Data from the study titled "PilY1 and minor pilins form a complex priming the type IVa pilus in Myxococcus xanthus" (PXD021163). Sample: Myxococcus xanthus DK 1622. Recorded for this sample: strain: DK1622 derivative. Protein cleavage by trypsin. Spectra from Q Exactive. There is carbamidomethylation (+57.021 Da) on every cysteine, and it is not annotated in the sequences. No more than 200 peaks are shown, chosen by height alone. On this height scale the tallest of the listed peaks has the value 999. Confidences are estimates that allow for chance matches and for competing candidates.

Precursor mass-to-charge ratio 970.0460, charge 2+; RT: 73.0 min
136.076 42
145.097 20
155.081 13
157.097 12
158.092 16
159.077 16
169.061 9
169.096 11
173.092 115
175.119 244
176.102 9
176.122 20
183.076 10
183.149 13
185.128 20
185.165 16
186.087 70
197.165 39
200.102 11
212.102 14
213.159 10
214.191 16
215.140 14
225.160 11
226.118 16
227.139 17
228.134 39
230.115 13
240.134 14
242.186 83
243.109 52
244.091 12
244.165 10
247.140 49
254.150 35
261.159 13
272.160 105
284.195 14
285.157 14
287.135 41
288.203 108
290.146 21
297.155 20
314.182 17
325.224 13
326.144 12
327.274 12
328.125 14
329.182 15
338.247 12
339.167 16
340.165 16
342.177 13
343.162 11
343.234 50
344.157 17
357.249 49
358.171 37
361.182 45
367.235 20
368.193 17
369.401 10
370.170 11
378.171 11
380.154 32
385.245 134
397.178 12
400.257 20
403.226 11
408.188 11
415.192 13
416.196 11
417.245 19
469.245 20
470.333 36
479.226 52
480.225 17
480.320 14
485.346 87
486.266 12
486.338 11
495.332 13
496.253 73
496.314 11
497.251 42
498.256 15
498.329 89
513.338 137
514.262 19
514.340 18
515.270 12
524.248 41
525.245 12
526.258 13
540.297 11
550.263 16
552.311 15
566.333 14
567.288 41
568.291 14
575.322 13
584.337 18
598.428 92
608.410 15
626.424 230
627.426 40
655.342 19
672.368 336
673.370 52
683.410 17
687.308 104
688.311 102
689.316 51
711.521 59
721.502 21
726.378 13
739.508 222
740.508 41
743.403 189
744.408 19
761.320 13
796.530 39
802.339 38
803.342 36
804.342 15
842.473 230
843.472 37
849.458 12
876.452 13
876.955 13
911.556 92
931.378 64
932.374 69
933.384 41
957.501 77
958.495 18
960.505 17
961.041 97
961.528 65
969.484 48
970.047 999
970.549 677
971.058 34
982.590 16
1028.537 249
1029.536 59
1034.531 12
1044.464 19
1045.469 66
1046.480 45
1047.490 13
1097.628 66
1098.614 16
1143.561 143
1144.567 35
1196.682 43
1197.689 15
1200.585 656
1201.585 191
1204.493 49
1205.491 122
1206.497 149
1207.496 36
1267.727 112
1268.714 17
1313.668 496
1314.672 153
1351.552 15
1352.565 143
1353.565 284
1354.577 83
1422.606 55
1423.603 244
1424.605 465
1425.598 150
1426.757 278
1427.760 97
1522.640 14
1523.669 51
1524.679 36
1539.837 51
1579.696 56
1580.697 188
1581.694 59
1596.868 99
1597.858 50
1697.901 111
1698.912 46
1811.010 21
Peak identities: y1 (175.119), y2 (288.203), y3 (417.245), y6 (672.368), y7 (743.403), y8 (842.473), y9 (957.501), y10 (1028.537), y11 (1143.561), y12 (1200.585), y13 (1313.668), y14 (1426.757), y15 (1539.837), y16 (1596.868), y17 (1697.901), y17^2+ (849.458), b2 (242.186), b3 (343.234), b4 (400.257), b5 (513.338), b6 (626.424), b7 (739.508), b8 (796.530), b9 (911.556), b10 (982.590), b11 (1097.628), b12 (1196.682), b13 (1267.727), y1-17 (158.092), y6-17 (655.342), y7-17 (726.378), b2-17 (225.160), b3-18 (325.224), b5-18 (495.332), b5-17 (496.314), b6-18 (608.410), b7-18 (721.502), a2 (214.191), a5 (485.346), a6 (598.428), p-18^2+ (961.041), p-17^2+ (961.528), p^2+ (970.047), internal PG (155.081), internal TG (159.077), internal AP (169.096), internal LT (215.140), internal APG (226.118), internal GDA (244.091), internal LTG-18 (254.150), internal LTG (272.160), internal GLL (284.195), internal LTGL (385.245), internal PGTEL (498.256), y1 isotope (176.122), b5 isotope (514.340), b6 isotope (627.426), y6 isotope (673.370), b7 isotope (740.508), y7 isotope (744.408), y8 isotope (843.472), p^2+ isotope (970.549), p^2+ 2nd isotope (971.058), y10 isotope (1029.536), y11 isotope (1144.567), b12 isotope (1197.689), y12 isotope (1201.585), y13 isotope (1314.672), y14 isotope (1427.760), y16 isotope (1597.858), y17 isotope (1698.912)
Match: KLTGLLLGDADVAPGTELR (near certain, 99%)
PTMs: none; Mass error: -0.6 ppm; Explained intensity: 62%; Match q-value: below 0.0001; Stretches of unproven order: K1-L2, P14-T16